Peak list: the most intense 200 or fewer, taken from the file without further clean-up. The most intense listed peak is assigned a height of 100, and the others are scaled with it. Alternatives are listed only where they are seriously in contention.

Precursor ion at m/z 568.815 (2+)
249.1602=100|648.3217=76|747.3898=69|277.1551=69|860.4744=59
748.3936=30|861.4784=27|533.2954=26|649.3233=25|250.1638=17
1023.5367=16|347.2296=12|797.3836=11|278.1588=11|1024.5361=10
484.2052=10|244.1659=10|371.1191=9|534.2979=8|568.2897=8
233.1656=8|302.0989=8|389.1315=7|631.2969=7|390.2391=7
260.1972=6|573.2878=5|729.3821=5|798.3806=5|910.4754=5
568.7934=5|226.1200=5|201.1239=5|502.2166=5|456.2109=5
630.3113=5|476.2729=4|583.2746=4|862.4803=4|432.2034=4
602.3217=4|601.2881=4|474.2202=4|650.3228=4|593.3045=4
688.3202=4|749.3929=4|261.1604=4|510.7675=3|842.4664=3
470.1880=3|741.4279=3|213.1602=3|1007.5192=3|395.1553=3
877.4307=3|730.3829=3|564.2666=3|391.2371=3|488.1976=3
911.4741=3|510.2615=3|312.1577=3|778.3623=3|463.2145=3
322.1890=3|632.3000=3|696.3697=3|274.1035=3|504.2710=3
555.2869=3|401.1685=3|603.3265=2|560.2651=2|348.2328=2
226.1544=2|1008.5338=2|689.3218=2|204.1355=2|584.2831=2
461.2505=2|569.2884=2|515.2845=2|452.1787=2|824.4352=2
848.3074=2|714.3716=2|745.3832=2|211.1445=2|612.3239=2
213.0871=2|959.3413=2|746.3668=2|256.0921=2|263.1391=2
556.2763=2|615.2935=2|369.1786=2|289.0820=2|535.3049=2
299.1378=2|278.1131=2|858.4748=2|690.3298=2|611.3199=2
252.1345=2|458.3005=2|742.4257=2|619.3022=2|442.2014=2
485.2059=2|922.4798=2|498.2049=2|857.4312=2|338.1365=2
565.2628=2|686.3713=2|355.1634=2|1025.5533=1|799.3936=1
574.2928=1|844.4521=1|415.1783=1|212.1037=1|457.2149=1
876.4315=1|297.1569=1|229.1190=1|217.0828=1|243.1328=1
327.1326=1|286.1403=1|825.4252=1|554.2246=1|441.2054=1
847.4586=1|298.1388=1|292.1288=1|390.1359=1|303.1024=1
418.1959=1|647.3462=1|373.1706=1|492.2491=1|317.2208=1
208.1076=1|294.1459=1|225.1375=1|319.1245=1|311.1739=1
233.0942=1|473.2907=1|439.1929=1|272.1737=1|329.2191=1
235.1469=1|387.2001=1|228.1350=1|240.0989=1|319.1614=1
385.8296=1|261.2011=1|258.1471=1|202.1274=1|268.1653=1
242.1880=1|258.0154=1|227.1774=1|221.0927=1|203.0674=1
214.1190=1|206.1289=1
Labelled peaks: 249.1602 [a2]; 648.3217 [y6]; 747.3898 [y7]; 277.1551 [b2]; 860.4744 [y8]; 748.3936 [y7 M+1]; 861.4784 [y8 M+1]; 533.2954 [y5]; 649.3233 [y6 M+1]; 250.1638 [a2 M+1]; 1023.5367 [y9]; 347.2296 [y3]; 278.1588 [b2 M+1]; 1024.5361 [y9 M+1]; 534.2979 [y5 M+1]; 302.0989 [internal N(deam)GE]; 389.1315 [internal N(deam)GES]; 631.2969 [y6-NH3]; 390.2391 [b3]; 260.1972 [y2]; 729.3821 [y7-H2O]; 201.1239 [internal SI]; 630.3113 [y6-H2O]; 476.2729 [y4]; 862.4803 [y8 M+2]; 650.3228 [y6 M+2]; 749.3929 [y7 M+2]; 842.4664 [y8-H2O]; 213.1602 [internal IV]; 877.4307 [b8]; 730.3829 [y7-H2O M+1]; 632.3000 [y6-NH3 M+1]; 274.1035 [internal GES]; 401.1685 [internal VN(deam)GE]; 348.2328 [y3 M+1]; 515.2845 [y5-H2O]; 256.0921 [internal GES-H2O]; 535.3049 [y5 M+2]; 217.0828 [internal ES]; 390.1359 [internal N(deam)GES M+1]; 303.1024 [internal N(deam)GE M+1]; 329.2191 [y3-H2O]; 261.2011 [y2 M+1]; 258.1471 [y5-H2O 2+]; 202.1274 [internal SI M+1]; 242.1880 [y2-H2O]
Top hit: IYIVN(deam)GESIK
Chance of being right: 99%
Elemental formula: C52H85N11O17 | Calculated mass: 1135.6125 Da | Bond coverage: 8 of 9 | Protein's organism: Galleria mellonella | Observed mass: 1135.615 Da | Order not fixed by the main ion series: I9-K10

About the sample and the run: The sample was obtained from Galleria mellonella. Sample conditions: material: saliva; time: larva; medium: beeswax. Digested with trypsin. These spectra were measured on Q Exactive HF.